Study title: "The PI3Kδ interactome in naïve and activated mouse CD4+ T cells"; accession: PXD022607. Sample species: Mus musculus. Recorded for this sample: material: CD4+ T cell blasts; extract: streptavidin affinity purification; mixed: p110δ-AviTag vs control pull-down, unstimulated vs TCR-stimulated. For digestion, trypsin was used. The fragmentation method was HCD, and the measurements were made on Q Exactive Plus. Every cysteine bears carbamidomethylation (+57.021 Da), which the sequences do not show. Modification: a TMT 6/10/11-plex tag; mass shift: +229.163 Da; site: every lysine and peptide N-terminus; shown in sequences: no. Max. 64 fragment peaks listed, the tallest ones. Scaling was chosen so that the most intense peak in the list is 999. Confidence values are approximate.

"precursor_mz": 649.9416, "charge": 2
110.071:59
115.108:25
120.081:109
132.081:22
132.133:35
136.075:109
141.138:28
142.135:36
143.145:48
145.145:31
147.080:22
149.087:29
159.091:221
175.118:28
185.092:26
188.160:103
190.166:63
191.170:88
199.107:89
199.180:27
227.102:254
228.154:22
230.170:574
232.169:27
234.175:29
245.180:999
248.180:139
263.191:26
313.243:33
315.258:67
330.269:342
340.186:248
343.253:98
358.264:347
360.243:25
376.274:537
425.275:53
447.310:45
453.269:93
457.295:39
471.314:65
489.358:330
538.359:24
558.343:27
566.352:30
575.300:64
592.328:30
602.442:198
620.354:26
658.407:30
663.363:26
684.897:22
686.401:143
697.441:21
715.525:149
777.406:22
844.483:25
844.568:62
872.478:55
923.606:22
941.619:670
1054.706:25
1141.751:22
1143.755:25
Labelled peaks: none made
Peptide call: unidentified
Observed mass: 1297.869 Da